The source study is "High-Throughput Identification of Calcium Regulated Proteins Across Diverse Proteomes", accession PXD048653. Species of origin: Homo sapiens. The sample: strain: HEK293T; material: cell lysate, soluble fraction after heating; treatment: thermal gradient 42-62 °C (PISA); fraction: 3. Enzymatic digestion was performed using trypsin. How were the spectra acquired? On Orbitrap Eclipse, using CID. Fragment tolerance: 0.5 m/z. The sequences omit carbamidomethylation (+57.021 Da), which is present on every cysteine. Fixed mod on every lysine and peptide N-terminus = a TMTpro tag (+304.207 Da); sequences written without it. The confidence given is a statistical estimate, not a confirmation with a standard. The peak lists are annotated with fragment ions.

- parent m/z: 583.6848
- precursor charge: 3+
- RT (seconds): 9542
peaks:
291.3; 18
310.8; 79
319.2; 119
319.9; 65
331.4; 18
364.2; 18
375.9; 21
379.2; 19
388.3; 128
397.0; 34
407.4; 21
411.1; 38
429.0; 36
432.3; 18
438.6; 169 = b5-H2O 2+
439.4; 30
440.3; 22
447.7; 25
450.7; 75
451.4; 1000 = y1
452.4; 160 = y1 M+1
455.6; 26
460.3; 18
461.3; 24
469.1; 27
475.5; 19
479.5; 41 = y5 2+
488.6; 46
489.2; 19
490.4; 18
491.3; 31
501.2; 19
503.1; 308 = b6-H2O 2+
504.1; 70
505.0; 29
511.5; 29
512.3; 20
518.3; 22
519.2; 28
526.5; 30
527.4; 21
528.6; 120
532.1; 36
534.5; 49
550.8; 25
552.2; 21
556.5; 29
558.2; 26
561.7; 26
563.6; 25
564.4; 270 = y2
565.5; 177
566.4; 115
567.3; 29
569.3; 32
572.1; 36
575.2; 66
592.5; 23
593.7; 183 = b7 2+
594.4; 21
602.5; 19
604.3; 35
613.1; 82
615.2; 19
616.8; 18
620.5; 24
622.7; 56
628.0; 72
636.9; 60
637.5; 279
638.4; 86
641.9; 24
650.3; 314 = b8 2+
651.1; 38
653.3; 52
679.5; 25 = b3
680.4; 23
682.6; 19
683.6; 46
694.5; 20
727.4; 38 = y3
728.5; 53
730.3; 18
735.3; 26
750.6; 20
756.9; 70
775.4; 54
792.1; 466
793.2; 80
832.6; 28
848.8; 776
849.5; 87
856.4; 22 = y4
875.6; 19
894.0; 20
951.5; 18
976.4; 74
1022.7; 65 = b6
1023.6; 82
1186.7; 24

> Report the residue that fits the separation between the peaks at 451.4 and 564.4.
It works out to 113.0, which fits leucine or isoleucine (L/I) (residue mass 113.1).

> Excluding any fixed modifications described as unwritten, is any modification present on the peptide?
No, nothing to report.

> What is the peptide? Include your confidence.
* LNFITEYIK, probability 0.98

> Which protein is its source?
LIM domain kinase 1 (LIMK1, P53667), residues 409 to 417.